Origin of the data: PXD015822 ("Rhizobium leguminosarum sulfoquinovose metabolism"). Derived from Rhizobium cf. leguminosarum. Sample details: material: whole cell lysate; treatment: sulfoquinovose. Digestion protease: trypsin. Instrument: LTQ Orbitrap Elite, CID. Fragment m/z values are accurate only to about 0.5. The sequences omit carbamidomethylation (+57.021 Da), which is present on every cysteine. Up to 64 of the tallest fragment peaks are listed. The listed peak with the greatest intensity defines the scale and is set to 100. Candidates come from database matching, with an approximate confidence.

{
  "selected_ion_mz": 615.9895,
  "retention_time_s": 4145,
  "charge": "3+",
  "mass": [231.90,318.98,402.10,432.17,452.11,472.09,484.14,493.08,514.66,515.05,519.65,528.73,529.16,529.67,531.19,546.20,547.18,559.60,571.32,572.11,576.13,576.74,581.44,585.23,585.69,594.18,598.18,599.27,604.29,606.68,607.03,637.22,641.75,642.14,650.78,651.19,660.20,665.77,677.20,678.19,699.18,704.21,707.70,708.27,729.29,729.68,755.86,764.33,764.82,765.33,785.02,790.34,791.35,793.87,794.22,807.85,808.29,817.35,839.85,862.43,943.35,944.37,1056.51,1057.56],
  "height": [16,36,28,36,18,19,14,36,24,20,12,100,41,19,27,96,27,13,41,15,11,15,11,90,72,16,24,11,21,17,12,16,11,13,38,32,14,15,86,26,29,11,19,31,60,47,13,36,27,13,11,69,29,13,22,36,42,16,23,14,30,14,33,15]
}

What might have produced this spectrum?
APTMGKDEIILMNLSGR
Match probability: 0.99

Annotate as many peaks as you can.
[(231.90, "y2+"), (318.98, "y3+"), (432.17, "y4+"), (452.11, "y8++"), (472.09, "b9++"), (519.65, "b10-H2O++"), (528.73, "b10++"), (546.20, "y5+"), (547.18, "y5+ M+1"), (585.23, "b11++"), (641.75, "b12-H2O++"), (650.78, "b12++"), (660.20, "y6-NH3+"), (677.20, "y6+"), (678.19, "y6+ M+1"), (708.27, "b13++"), (764.33, "b14++"), (790.34, "y7+"), (791.35, "y7+ M+1"), (808.29, "b15++"), (839.85, "y15++"), (943.35, "b9+"), (944.37, "b9+ M+1"), (1056.51, "b10+"), (1057.56, "b10+ M+1")]

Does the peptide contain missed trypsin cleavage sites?
Missed after K6; count 1.

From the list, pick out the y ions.
y2, y3, y4, y5, y6, y7, y8 and y15.

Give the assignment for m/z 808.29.
m/z 808.29 is identified as b15++, representing the first 15 residues (APTMGKDEIILMNLS), charge 2+.

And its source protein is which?
Tryptophan synthase beta chain (trpB, A0A1L3ZE33, Rhizobium leguminosarum), residues 376 to 392; number of other genes with the same peptide: 1.